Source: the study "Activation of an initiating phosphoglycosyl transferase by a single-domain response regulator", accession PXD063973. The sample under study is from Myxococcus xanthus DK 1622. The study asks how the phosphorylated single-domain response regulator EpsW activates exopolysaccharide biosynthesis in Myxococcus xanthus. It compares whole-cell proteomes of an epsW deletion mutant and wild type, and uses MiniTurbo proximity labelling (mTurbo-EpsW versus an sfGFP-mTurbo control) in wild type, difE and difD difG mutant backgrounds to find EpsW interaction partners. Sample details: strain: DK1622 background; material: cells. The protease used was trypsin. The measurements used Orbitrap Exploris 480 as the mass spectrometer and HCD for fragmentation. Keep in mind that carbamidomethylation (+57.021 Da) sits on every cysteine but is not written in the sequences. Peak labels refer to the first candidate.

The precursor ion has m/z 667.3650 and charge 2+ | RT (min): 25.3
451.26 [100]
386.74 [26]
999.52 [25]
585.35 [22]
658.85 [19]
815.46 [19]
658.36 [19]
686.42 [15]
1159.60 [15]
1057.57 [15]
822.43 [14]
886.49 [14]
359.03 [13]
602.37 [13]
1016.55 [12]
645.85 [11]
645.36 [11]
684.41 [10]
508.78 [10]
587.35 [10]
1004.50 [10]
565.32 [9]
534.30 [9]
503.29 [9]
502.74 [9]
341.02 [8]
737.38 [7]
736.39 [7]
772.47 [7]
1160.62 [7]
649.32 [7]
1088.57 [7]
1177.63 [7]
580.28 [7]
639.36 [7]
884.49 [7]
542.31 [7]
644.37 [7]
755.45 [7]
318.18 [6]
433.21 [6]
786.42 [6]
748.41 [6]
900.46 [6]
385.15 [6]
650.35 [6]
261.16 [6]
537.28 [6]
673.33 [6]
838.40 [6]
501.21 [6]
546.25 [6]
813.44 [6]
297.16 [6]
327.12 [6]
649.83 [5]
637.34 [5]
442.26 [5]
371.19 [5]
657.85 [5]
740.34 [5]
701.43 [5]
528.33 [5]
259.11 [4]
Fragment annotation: 602.37 [y5] | 701.43 [y6 +V] | 772.47 [y7 +A] | 386.74 [y7++] | 451.26 [y8++ +E] | 1016.55 [y9 +D] | 508.78 [y9++] | 565.32 [y10++ +I] | 318.18 [b3 +GFI] | 433.21 [b4 +D] | 1159.60 [b11] | 528.33 [y4-NH3] | 585.35 [y5-NH3] | 684.41 [y6-NH3] | 755.45 [y7-NH3] | 884.49 [y8-NH3] | 442.26 [y8-H2O++] | 999.52 [y9-NH3] | 658.36 [prec-H2O++] | 658.85 [prec-NH3++] | 261.16 [internal FI]
Top candidate: GFIDEAVGTIRR (prob. 99%)
Calculated monoisotopic mass: 1332.7150 Da | Error: +0.3 ppm | Explained intensity: 49% | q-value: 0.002 | Protein's organism: Myxococcus xanthus | Measured neutral mass: 1332.715 Da | Order not fixed by the main ion series: G1-F2, G8-R11